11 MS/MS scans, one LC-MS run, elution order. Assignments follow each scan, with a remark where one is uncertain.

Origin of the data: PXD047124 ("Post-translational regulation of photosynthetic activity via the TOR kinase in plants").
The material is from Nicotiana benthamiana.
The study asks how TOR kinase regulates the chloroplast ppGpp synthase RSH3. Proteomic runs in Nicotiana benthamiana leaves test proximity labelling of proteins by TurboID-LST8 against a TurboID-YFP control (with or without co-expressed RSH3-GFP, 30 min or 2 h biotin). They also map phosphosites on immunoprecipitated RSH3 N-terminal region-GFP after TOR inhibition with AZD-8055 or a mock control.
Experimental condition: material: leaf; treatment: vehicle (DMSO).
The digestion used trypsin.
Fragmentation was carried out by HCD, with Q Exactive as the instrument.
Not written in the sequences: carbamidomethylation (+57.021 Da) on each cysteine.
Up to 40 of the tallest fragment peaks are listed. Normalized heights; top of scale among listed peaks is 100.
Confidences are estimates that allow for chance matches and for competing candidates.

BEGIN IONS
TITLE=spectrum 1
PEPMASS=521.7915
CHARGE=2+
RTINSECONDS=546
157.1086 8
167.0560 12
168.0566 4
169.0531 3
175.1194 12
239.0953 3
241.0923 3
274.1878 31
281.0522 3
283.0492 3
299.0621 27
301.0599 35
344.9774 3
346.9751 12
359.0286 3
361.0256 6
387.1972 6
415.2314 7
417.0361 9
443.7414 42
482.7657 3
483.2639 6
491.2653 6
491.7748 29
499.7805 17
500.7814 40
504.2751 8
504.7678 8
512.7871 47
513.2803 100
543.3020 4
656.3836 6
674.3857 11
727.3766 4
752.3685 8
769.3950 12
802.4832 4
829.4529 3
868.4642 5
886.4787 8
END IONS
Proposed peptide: RTERPEVR, confident, 98%
Molecular formula: C42H75N17O14 | Backbone bonds with an ion: 5 of 7 | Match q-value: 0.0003
Assigned peaks: 157.11 = y1-H2O, 175.12 = y1, 274.19 = y2, 387.20 = b3, 443.74 = y7²⁺, 512.79 = p-H2O²⁺, 513.28 = p-NH3²⁺, 543.30 = b4, 656.38 = y5, 752.37 = b6-NH3, 769.40 = b6, 868.46 = b7, 886.48 = y7

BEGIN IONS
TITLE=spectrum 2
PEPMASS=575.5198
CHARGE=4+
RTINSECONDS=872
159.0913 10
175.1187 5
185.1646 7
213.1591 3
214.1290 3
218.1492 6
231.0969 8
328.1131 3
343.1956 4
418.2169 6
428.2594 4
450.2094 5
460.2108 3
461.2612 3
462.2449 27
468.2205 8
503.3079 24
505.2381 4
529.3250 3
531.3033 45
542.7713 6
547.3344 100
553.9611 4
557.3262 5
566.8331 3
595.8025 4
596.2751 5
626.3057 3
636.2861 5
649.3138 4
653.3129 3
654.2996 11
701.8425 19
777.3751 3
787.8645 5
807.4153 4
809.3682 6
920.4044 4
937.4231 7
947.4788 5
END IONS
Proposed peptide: HTAGTWAGDPDDKGIQTTNDAK, probable, 90%
Molecular formula: C96H147N29O37 | Backbone bonds with an ion: 10 of 21 | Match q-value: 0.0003
Assigned peaks: 159.09 = imm(W), 218.15 = y2, 328.11 = int DPD, 343.20 = int IQT, 450.21 = b5-H2O, 468.22 = b5, 595.80 = y11²⁺, 626.31 = a6, 636.29 = b6-H2O, 649.31 = y6, 653.31 = y12²⁺, 654.30 = b6, 701.84 = y13²⁺, 777.38 = y7, 787.86 = y15²⁺, 947.48 = y9

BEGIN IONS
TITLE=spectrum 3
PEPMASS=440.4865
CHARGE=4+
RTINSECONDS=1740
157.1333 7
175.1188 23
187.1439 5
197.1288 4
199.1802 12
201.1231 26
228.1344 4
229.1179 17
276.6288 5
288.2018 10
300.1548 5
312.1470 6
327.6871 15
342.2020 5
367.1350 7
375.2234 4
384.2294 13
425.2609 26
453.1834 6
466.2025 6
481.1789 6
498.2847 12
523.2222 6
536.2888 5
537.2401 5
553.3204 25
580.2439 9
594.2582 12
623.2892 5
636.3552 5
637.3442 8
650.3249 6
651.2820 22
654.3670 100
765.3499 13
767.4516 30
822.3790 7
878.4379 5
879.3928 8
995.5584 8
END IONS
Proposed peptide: GGDNHVAIDLITQHIR, confident, 99%
Molecular formula: C75H123N25O24 | Backbone bonds with an ion: 11 of 15 | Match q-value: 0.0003
Assigned peaks: 175.12 = y1, 201.12 = int ID-CO, 229.12 = int ID, 288.20 = y2, 300.15 = int AID, 327.69 = y5²⁺, 342.20 = int IDL, 367.14 = int DNH, 375.22 = y6-H2O²⁺, 384.23 = y6²⁺, 425.26 = y3, 453.18 = a5, 466.20 = int DNHV, 481.18 = b5, 498.28 = y8²⁺, 536.29 = y4-NH3, 553.32 = y4, 580.24 = b6, 623.29 = a7, 636.36 = y5-H2O, 637.34 = y5-NH3, 651.28 = b7, 654.37 = y5, 767.45 = y6, 879.39 = b9, 995.56 = y8

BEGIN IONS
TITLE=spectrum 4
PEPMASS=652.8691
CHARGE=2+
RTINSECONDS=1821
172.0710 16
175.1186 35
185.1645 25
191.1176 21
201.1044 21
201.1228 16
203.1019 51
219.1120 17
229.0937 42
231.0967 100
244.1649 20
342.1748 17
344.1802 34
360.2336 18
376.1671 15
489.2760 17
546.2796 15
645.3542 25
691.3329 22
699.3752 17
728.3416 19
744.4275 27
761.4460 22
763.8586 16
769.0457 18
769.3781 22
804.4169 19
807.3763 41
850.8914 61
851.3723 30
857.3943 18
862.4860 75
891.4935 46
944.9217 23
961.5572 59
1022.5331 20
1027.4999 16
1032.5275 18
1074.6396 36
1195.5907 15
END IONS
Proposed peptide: TEIVTTLVEATK, probable, 90%
Molecular formula: C57H101N13O21 | Backbone bonds with an ion: 5 of 11 | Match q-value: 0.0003
Assigned peaks: 203.10 = a2, 231.10 = b2, 344.18 = b3, 645.35 = b6, 744.43 = y7-NH3, 761.45 = y7, 862.49 = y8, 961.56 = y9, 1074.64 = y10

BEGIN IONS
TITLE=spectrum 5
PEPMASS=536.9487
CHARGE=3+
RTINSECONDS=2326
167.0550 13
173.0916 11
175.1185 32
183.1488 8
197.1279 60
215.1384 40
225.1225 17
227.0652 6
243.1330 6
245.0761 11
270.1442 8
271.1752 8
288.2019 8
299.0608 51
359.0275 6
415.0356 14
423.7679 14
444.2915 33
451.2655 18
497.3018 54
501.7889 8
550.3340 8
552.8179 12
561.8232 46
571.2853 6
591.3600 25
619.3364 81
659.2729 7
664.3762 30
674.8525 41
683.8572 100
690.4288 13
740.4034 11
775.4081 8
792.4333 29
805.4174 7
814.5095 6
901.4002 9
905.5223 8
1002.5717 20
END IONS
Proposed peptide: ELEDEFRVFGVIR, confident, 99%
Molecular formula: C73H113N19O22 | Backbone bonds with an ion: 11 of 12 | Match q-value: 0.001
Assigned peaks: 175.12 = y1, 215.14 = a2, 225.12 = b2-H2O, 227.07 = int ED-H2O, 243.13 = b2, 245.08 = int ED, 271.18 = y2-NH3, 288.20 = y2, 423.77 = y7²⁺, 444.29 = y4, 497.30 = y8²⁺, 552.82 = y9-H2O²⁺, 561.82 = y9²⁺, 591.36 = y5, 619.34 = y10²⁺, 674.85 = y11-H2O²⁺, 683.86 = y11²⁺, 690.43 = y6, 740.40 = y12²⁺, 901.40 = b7-H2O

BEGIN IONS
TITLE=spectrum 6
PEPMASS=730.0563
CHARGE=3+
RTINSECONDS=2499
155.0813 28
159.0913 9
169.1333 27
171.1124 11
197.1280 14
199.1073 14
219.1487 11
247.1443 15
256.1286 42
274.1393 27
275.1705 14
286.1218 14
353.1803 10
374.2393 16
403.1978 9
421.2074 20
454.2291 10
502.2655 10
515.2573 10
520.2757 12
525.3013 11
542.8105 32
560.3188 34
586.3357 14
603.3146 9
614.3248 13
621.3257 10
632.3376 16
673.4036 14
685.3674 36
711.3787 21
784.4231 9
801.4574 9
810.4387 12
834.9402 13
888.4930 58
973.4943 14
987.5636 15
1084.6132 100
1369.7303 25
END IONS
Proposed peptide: SSVFVTPTPGMPVSQIWVQK, confident, 99%
Molecular formula: C101H158N24O28S | Backbone bonds with an ion: 14 of 19 | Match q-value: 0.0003
Assigned peaks: 155.08 = int PG, 159.09 = imm(W), 169.13 = int PV-CO, 171.11 = int TP-CO, 197.13 = int PV, 199.11 = int TP, 219.15 = int VF-CO, 247.14 = int VF, 256.13 = b3-H2O, 274.14 = b3, 275.17 = y2, 286.12 = int PGM, 353.18 = int PTPG, 374.24 = y3, 403.20 = b4-H2O, 421.21 = b4, 502.27 = b5-H2O, 515.26 = int SQIW, 520.28 = b5, 525.30 = int PVSQI, 542.81 = y9²⁺, 560.32 = y4, 603.31 = b6-H2O, 621.33 = b6, 673.40 = y5, 685.37 = y12²⁺, 711.38 = int PVSQIW, 784.42 = y14²⁺, 801.46 = y6, 834.94 = y15²⁺, 888.49 = y7, 973.49 = b10, 987.56 = y8, 1084.61 = y9, 1369.73 = y12

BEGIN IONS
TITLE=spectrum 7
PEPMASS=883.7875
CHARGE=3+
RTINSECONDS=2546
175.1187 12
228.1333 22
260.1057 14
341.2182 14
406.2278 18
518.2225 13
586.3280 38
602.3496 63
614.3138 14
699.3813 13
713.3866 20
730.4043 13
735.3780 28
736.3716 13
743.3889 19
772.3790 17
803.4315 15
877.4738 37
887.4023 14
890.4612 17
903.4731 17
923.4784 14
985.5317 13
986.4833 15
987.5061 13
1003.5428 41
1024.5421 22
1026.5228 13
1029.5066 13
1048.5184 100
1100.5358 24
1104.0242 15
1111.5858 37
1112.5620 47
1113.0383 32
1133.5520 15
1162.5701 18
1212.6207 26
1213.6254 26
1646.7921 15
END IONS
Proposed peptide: FLKEDGISIPSSYTSFFQPVTASK, probable, 90%
Molecular formula: C123H185N27O38 | Backbone bonds with an ion: 10 of 23 | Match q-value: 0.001
Assigned peaks: 406.23 = y4, 602.35 = y6, 713.39 = y7-NH3, 730.40 = y7, 803.43 = b7, 877.47 = y8, 890.46 = b8, 985.53 = b9-H2O, 1003.54 = b9, 1024.54 = y9, 1111.59 = y10, 1212.62 = y11, 1213.63 = y11 M+1, 1646.79 = y15

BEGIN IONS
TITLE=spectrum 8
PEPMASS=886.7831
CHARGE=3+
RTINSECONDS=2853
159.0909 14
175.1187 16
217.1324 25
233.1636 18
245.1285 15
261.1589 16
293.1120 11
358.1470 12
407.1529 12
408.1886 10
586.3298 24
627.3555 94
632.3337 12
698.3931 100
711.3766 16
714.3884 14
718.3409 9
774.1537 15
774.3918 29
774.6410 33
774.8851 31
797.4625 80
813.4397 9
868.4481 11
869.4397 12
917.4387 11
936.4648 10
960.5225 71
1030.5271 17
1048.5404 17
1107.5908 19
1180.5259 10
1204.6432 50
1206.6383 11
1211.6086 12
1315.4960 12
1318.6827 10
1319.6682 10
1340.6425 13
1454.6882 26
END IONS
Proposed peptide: IFAGSFGGPTLYENPFYVAPNQIR, probable, 90%
Molecular formula: C126H180N30O34 | Backbone bonds with an ion: 11 of 23 | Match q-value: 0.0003
Assigned peaks: 175.12 = y1, 217.13 = int PF-CO, 233.16 = a2, 245.13 = int PF, 261.16 = b2, 293.11 = int YE, 407.15 = int YEN, 408.19 = int PFY, 627.36 = y5, 698.39 = y6, 718.34 = int PTLYEN, 797.46 = y7, 917.44 = b10-H2O, 960.52 = y8, 1030.53 = b11-H2O, 1048.54 = b11, 1107.59 = y9, 1204.64 = y10, 1211.61 = b12, 1318.68 = y11, 1340.64 = b13, 1454.69 = b14

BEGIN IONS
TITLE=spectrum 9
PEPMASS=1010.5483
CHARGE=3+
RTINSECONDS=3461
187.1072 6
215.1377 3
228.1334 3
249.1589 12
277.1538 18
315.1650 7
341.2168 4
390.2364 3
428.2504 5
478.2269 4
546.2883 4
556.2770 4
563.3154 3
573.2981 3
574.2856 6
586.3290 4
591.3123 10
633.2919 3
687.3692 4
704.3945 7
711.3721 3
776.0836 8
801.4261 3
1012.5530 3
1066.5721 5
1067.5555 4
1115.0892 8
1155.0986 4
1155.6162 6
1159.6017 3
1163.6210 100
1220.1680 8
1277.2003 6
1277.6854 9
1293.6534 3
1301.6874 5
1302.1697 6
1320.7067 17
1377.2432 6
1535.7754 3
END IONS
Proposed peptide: IYISNLPPDVTIEELRELFGSIGQVAR, probable, 90%
Molecular formula: C137H221N35O42 | Backbone bonds with an ion: 7 of 26 | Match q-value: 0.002
Assigned peaks: 215.14 = int TI, 228.13 = int NL, 249.16 = a2, 277.15 = b2, 315.17 = int ISN, 390.24 = b3, 428.25 = int ISNL, 478.23 = int YISN, 563.32 = a5, 573.30 = b5-H2O, 574.29 = b5-NH3, 591.31 = b5, 687.37 = b6-NH3, 704.39 = b6, 1066.57 = y19²⁺, 1115.09 = y20²⁺, 1155.10 = y21-NH3²⁺, 1159.60 = y11-NH3, 1163.62 = y21²⁺, 1220.17 = y22²⁺, 1277.20 = y23²⁺, 1320.71 = y24²⁺, 1377.24 = y25²⁺

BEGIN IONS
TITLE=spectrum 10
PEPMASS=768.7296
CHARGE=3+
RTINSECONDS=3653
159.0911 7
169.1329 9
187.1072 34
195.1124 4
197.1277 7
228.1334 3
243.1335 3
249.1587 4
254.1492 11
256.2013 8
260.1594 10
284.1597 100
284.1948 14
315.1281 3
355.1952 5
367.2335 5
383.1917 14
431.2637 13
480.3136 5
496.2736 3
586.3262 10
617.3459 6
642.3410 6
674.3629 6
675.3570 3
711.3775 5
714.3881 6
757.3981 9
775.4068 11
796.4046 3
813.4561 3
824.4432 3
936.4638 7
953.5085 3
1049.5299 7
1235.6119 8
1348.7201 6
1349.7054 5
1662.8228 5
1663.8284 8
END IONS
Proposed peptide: LYDFIHFLWLNEAPVGELQ, probable, 90%
Molecular formula: C112H158N24O29 | Backbone bonds with an ion: 7 of 18 | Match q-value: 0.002
Assigned peaks: 159.09 = imm(W), 243.13 = y2-NH3, 249.16 = a2, 260.16 = y2, 642.34 = y6, 796.40 = b12²⁺, 936.46 = b7, 1049.53 = b8, 1235.61 = b9, 1348.72 = b10, 1662.82 = b13, 1663.83 = b13 M+1

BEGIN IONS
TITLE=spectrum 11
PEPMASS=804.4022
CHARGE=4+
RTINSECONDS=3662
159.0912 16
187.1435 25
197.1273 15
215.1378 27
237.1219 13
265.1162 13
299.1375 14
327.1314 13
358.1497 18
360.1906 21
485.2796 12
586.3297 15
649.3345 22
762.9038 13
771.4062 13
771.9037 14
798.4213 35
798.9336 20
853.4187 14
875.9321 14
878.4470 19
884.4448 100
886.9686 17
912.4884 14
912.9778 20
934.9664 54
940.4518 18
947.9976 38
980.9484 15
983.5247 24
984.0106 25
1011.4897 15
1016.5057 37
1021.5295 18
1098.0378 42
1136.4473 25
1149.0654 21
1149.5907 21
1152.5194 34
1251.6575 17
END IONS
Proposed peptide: FDNPEEGFAELAADLAEAAVAHCQLIVVSK, possible, 60%
Assigned peaks: 762.90 = y14²⁺, 798.42 = y15²⁺, 912.49 = y17²⁺, 948.00 = y18²⁺, 983.52 = y19²⁺, 1136.45 = b10